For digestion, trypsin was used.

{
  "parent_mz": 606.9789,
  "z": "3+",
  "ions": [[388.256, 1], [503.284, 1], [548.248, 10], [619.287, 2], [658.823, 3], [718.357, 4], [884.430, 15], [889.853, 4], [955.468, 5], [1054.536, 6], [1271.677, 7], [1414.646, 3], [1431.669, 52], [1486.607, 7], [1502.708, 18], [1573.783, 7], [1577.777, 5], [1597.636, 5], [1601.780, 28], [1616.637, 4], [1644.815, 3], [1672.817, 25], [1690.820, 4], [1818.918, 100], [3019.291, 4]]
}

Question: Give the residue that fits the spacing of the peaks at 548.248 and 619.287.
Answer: Taking the difference yields 71.039, in agreement with alanine (A), residue mass 71.037.

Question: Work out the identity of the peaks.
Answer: y4 at 388.256, y5 +D at 503.284, y13 at 1271.677, b4 at 548.248, b5 +A at 619.287, b6 +V at 718.357, b12^2 at 658.823, b13 +D at 1431.669, b14 +A at 1502.708, b15 +V at 1601.780, b16 +A at 1672.817, y16-H2O at 1644.815, b13-NH3 at 1414.646, a15 at 1573.783, precursor at 1818.918

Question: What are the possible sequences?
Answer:
#1 RFEDAVAAGNREDAVAK | 99%

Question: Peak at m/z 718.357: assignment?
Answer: m/z 718.357 is assigned as b6, that is, the first 6 residues (RFEDAV), charge 1+.

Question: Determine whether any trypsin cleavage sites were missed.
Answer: Missed after R1 and R11; count 2.

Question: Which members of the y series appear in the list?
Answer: y4, y5 and y13.

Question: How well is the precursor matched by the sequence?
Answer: The expected m/z is 606.9746, making the error +7.1 ppm.